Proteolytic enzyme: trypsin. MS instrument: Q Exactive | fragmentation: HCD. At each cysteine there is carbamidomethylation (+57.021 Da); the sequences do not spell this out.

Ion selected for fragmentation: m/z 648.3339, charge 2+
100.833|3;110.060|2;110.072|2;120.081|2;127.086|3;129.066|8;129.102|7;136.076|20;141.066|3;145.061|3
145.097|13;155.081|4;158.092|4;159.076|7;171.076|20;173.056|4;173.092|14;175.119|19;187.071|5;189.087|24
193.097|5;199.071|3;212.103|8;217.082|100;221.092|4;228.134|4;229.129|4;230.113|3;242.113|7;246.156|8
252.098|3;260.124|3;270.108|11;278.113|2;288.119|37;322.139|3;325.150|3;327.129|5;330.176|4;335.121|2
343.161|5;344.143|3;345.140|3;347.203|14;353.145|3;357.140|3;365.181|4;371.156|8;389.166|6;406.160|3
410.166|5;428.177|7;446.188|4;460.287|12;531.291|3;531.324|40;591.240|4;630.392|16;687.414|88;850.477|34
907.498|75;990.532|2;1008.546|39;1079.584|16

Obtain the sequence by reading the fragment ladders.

In neutral form, the 2+ precursor at m/z 648.3339 has a mass of 1294.653 Da.

The y series goes from the C-terminus, and its starting value is water plus a proton (19.018):
y1 175.119: +156.101 = R
y2 246.156: +71.037 = A
y3 347.203: +101.047 = T
y4 460.287: +113.084 = L/I
y5 531.324: +71.037 = A
y6 630.392: +99.068 = V
y7 687.414: +57.022 = G
y8 850.477: +163.063 = Y
y9 907.498: +57.021 = G
y10 1008.546: +101.048 = T
y11 1079.584: +71.038 = A
From the final y ion to the full peptide (MH+): 216.08 = a gap that could be D + T, or E + S

Reading from the N-terminal end, the b series starts at a proton (1.007):
b2 217.082: +216.075 = a gap that could be D + T, or E + S
b3 288.119: +71.037 = A
b4 389.166: +101.047 = T
b5 446.188: +57.022 = G

Result: [216.075 Da]ATGYGVALTAR, incomplete where a mass is shown. Each L may be isoleucine.

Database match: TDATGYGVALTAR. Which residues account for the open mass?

216.075 Da is TD, whose residues add up to 216.075.
The peptide's calculated mass is 1294.652 Da.

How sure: almost certain
Peak labels: y1 at 175.119; y2 at 246.156; y3 at 347.203; y4 at 460.287; y5 at 531.324; y6 at 630.392; y7 at 687.414; y8 at 850.477; y9 at 907.498; y10 at 1008.546; y11 at 1079.584; b2 at 217.082; b3 at 288.119; b4 at 389.166; b5 at 446.188; y1-17 at 158.092; y2-17 at 229.129; y3-17 at 330.176; y10-18 at 990.532; y11-18(2+) at 531.291; b2-18 at 199.071; b3-18 at 270.108; b4-18 at 371.156; b5-18 at 428.177; b6-18 at 591.240; a2 at 189.087; a3 at 260.124; int(TG-18) at 141.066; int(AT-28) at 145.097; int(AT-18) at 155.081; int(TG) at 159.076; int(AT) at 173.092; int(DA) at 187.071; int(GY-28) at 193.097; int(ATG-18) at 212.103; int(GY) at 221.092; int(GVA) at 228.134; int(ATG) at 230.113; int(GYG) at 278.113; int(TGY) at 322.139; int(DATG) at 345.140; immonium Y at 136.076